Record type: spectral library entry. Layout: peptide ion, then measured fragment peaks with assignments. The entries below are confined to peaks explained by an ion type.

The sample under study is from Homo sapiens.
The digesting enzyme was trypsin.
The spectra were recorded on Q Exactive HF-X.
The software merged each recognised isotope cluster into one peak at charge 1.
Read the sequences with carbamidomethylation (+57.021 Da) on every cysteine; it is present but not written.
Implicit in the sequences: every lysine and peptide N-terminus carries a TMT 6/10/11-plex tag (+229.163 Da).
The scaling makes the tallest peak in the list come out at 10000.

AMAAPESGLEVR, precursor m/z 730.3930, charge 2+
(102.055;1384) [imm. E],
(141.103;1500) [internal AP-CO],
(158.093;810) [y1-NH3],
(169.098;1964) [internal AP],
(175.119;4097) [y1],
(227.103;825) [internal PE],
(230.171;10000) [intact tag],
(257.162;676) [y2-NH3],
(273.213;1721) [a1],
(274.188;4458) [y2],
(298.141;1101) [internal APE],
(301.208;3220) [b1],
(314.136;500) [internal PES],
(404.254;698) [a2],
(432.249;2224) [b2],
(475.291;584) [a3],
(503.286;2800) [b3],
(546.328;516) [a4],
(574.324;4028) [b4],
(613.285;490) [internal PESGLE],
(660.370;1477) [y6],
(800.424;891) [b6],
(869.440;592) [b7-H2O],
(886.463;1935) [y8],
(926.462;525) [b8-H2O],
(944.473;1132) [b8],
(957.503;784) [y9],
(1028.540;1033) [y10],
(1057.557;450) [b9],
(1159.582;1158) [y11],
(1186.601;608) [b10]
Confidence: 99%

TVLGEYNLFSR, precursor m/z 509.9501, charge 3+
(102.055;2178) [imm. E],
(120.081;9634) [imm. F],
(136.076;10000) [imm. Y],
(158.093;916) [y1-NH3],
(175.119;2527) [y1],
(187.072;780) [internal GE],
(200.141;1317) [internal NL-CO],
(228.135;609) [internal NL],
(230.171;6255) [intact tag],
(233.165;507) [internal LF-CO],
(245.125;1084) [y2-NH3],
(261.160;685) [internal LF],
(262.152;1786) [y2],
(278.114;986) [internal YN],
(303.223;619) [a1],
(331.219;3472) [b1],
(392.193;687) [y3-NH3],
(402.292;1340) [a2],
(409.220;3408) [y3],
(430.287;6533) [b2],
(522.304;2205) [y4],
(543.372;2900) [b3],
(600.393;4019) [b4],
(619.321;1037) [y5-NH3],
(636.348;2242) [y5],
(701.441;1881) [a5],
(729.436;4031) [b5],
(782.384;554) [y6-NH3],
(799.412;897) [y6]
Confidence: 99%